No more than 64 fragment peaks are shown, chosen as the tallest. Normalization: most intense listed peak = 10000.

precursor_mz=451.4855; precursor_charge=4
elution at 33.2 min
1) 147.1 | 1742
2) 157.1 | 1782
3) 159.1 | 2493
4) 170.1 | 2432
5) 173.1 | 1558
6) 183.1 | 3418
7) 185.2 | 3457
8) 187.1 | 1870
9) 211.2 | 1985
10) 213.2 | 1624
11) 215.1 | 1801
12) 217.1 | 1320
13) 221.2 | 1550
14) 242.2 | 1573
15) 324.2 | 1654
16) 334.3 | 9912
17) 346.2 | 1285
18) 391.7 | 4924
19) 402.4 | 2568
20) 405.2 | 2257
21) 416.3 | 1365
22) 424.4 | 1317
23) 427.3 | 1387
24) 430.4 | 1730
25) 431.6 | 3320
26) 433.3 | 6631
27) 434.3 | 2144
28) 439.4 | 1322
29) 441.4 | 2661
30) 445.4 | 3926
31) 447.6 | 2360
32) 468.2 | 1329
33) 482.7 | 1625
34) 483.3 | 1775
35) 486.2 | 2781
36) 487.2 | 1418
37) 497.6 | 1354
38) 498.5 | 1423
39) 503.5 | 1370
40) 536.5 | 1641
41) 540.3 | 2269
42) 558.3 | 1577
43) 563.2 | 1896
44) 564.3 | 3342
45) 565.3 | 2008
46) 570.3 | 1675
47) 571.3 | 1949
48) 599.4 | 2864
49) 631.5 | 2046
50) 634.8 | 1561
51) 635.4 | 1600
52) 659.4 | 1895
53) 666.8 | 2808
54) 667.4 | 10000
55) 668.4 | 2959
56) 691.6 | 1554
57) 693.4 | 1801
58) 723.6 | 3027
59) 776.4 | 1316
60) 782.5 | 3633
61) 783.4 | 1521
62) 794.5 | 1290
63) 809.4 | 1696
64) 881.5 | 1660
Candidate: NM(ox)SHLPIIVDPSHAAGK (almost certain)
Formula: C78H127N23O24S
Explained intensity: 37%
Cleavages seen: 10 of 16
Protein's organism: Ruminiclostridium cellulolyticum
Observed mass: 1801.913 Da
Order not shown by the fragments: N1-H4, P6-I7, A14-G16
Peak identities:
1) 147.1 | 1742 = y1
2) 157.1 | 1782 = unknown
3) 159.1 | 2493 = unknown
4) 170.1 | 2432 = unknown
5) 173.1 | 1558 = unknown
6) 183.1 | 3418 = unknown
7) 185.2 | 3457 = unknown
8) 187.1 | 1870 = y2-NH3
9) 211.2 | 1985 = unknown
10) 213.2 | 1624 = unknown
11) 215.1 | 1801 = unknown
12) 217.1 | 1320 = unknown
13) 221.2 | 1550 = unknown
14) 242.2 | 1573 = unknown
15) 324.2 | 1654 = unknown
16) 334.3 | 9912 = y7^2
17) 346.2 | 1285 = y4
18) 391.7 | 4924 = y8^2
19) 402.4 | 2568 = unknown
20) 405.2 | 2257 = unknown
21) 416.3 | 1365 = unknown
22) 424.4 | 1317 = unknown
23) 427.3 | 1387 = unknown
24) 430.4 | 1730 = unknown
25) 431.6 | 3320 = unknown
26) 433.3 | 6631 = unknown
27) 434.3 | 2144 = unknown
28) 439.4 | 1322 = unknown
29) 441.4 | 2661 = y9^2
30) 445.4 | 3926 = unknown
31) 447.6 | 2360 = unknown
32) 468.2 | 1329 = b4-H2O
33) 482.7 | 1625 = unknown
34) 483.3 | 1775 = y5
35) 486.2 | 2781 = b4
36) 487.2 | 1418 = unknown
37) 497.6 | 1354 = unknown
38) 498.5 | 1423 = unknown
39) 503.5 | 1370 = unknown
40) 536.5 | 1641 = unknown
41) 540.3 | 2269 = unknown
42) 558.3 | 1577 = unknown
43) 563.2 | 1896 = unknown
44) 564.3 | 3342 = unknown
45) 565.3 | 2008 = unknown
46) 570.3 | 1675 = y6
47) 571.3 | 1949 = unknown
48) 599.4 | 2864 = b5
49) 631.5 | 2046 = unknown
50) 634.8 | 1561 = unknown
51) 635.4 | 1600 = unknown
52) 659.4 | 1895 = y13^2
53) 666.8 | 2808 = unknown
54) 667.4 | 10000 = y7
55) 668.4 | 2959 = y7 M+1
56) 691.6 | 1554 = unknown
57) 693.4 | 1801 = unknown
58) 723.6 | 3027 = unknown
59) 776.4 | 1316 = unknown
60) 782.5 | 3633 = y8
61) 783.4 | 1521 = y8 M+1
62) 794.5 | 1290 = unknown
63) 809.4 | 1696 = b7
64) 881.5 | 1660 = y9

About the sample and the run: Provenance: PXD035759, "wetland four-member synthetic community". Sample conditions: organism: Ruminiclostridium cellulolyticum + Desulfovibrio vulgaris + Methanospirillum hungatei + Methanosaeta concilii; strain: H10 + Hildenborough + JF-1 + GP6; material: cells (quad-culture cell pellet); medium: modified VM medium with 10 g/L cellulose. Proteolysis: trypsin. The instrument was LTQ Orbitrap Elite, and the fragmentation method was HCD. Expect fragment mass errors of up to 0.5 m/z.